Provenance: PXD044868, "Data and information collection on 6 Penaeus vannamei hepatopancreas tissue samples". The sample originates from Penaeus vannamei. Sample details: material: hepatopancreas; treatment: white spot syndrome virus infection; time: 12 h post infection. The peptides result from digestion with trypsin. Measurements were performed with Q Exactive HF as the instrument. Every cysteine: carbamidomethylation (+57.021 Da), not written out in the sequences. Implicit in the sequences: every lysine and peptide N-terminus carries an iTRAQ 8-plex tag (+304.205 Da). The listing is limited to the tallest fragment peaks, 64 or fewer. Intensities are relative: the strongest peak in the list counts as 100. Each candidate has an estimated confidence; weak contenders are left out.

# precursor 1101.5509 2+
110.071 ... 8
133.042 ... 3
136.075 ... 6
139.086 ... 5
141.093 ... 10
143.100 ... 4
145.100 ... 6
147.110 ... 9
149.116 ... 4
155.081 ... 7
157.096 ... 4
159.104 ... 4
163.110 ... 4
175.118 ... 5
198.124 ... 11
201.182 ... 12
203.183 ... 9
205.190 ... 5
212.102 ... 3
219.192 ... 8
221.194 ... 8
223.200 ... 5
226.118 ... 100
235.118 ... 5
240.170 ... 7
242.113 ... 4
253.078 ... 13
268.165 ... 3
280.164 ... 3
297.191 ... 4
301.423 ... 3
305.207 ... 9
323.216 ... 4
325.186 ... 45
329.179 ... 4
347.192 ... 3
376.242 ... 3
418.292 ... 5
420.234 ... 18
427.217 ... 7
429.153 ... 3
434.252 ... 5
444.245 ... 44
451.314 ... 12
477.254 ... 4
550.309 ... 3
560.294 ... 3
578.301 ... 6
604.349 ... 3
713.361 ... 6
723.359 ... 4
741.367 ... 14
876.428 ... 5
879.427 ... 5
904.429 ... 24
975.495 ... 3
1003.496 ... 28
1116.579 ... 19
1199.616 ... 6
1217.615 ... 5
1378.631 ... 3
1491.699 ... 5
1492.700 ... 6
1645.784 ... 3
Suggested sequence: DGTYYVLTCGGPGIPQVT
Chance of being right: 99%
Mods: only the fixed ones; Elemental formula: C91[13C]7H152N23[15N]O31S; Taxon: Penaeus vannamei; Precursor neutral mass: 2201.087 Da; Order taken from the database: C9-G11, P12-G13, Q16-T18
Fragment ions:
110.071 ... 8 [?]
133.042 ... 3 [imm(C(cam))]
136.075 ... 6 [imm(Y)]
139.086 ... 5 [?]
141.093 ... 10 [?]
143.100 ... 4 [?]
145.100 ... 6 [?]
147.110 ... 9 [?]
149.116 ... 4 [?]
155.081 ... 7 [?]
157.096 ... 4 [?]
159.104 ... 4 [?]
163.110 ... 4 [?]
175.118 ... 5 [?]
198.124 ... 11 [?]
201.182 ... 12 [?]
203.183 ... 9 [?]
205.190 ... 5 [?]
212.102 ... 3 [int(GGP)]
219.192 ... 8 [?]
221.194 ... 8 [?]
223.200 ... 5 [?]
226.118 ... 100 [?]
235.118 ... 5 [?]
240.170 ... 7 [?]
242.113 ... 4 [?]
253.078 ... 13 [?]
268.165 ... 3 [int(PGI)]
280.164 ... 3 [?]
297.191 ... 4 [?]
301.423 ... 3 [?]
305.207 ... 9 [?]
323.216 ... 4 [?]
325.186 ... 45 [int(PQV)]
329.179 ... 4 [y3-H2O]
347.192 ... 3 [y3]
376.242 ... 3 [?]
418.292 ... 5 [?]
420.234 ... 18 [b1]
427.217 ... 7 [y4-NH3]
429.153 ... 3 [?]
434.252 ... 5 [?]
444.245 ... 44 [y4]
451.314 ... 12 [?]
477.254 ... 4 [b2]
550.309 ... 3 [a3]
560.294 ... 3 [b3-H2O]
578.301 ... 6 [b3]
604.349 ... 3 [?]
713.361 ... 6 [?]
723.359 ... 4 [b4-H2O]
741.367 ... 14 [b4]
876.428 ... 5 [a5]
879.427 ... 5 [?]
904.429 ... 24 [b5]
975.495 ... 3 [a6]
1003.496 ... 28 [b6]
1116.579 ... 19 [b7]
1199.616 ... 6 [y12]
1217.615 ... 5 [b8]
1378.631 ... 3 [?]
1491.699 ... 5 [b11]
1492.700 ... 6 [b11 isotope]
1645.784 ... 3 [b13]